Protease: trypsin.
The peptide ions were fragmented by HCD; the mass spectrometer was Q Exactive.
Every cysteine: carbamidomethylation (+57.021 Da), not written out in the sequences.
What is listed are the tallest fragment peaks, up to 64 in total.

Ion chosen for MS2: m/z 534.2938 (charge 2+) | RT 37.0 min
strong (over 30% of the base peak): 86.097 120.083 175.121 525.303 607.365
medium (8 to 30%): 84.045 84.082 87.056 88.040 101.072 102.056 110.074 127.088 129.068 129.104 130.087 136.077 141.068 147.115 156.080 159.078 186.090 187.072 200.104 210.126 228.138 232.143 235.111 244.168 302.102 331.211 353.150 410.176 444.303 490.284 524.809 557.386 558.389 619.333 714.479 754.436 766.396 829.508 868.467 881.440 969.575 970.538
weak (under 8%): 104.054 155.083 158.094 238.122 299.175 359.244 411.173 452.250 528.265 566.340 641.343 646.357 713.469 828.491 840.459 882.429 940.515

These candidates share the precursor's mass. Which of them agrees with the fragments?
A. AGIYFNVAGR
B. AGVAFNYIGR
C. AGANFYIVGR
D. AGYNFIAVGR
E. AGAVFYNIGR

Candidate C. Ion matches (b and y): 3 for A, 5 for B, 8 for C, 4 for D and 6 for E.

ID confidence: 99%
Fragment annotation: {"y1": 175.12, "y2": 232.14, "y3": 331.21, "y4": 444.30, "y5": 607.37, "y6": 754.44, "y7": 868.47, "b2": 129.07, "b3": 200.10, "y1-NH3": 158.09, "a2": 101.07, "immonium L/I": 86.10, "immonium N": 87.06, "immonium F": 120.08, "immonium Y": 136.08}